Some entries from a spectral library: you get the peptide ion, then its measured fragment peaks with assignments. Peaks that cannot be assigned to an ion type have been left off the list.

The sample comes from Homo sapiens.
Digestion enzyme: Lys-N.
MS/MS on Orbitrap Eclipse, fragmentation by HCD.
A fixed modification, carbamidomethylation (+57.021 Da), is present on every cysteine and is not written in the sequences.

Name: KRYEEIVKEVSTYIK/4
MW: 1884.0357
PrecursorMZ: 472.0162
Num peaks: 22
129.10 100 y1-H2O
129.11 9 immonium R
130.09 21 y1-NH3
136.08 51 immonium Y
147.11 28 y1
260.20 13 y2
345.17 8 b5-NH3++
410.22 7 b6++
423.26 11 y3
467.76 9 parent-NH3++++
484.29 7 y8++
524.31 13 y4
579.32 19 b9-H2O++
579.81 65 b9-NH3++
588.33 10 b9++
611.33 34 y5
689.32 14 b5-NH3
710.41 9 y6
802.41 12 b6-NH3
819.44 8 b6
839.44 10 y7
918.50 16 b7
Chance of being right: 99%

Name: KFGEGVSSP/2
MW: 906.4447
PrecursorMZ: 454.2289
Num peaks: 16
120.08 62 immonium F
185.09 10 y2-H2O
203.10 100 y2
244.09 14 GEG internal
343.16 18 GEGV internal
391.16 19 FGEG internal
444.22 14 b4-H2O
519.26 41 b5
590.33 44 a6
600.31 11 b6-H2O
618.32 81 b6
687.35 63 b7-H2O
705.35 46 b7
764.39 29 a8
774.38 38 b8-H2O
792.39 42 b8
Chance of being right: 99%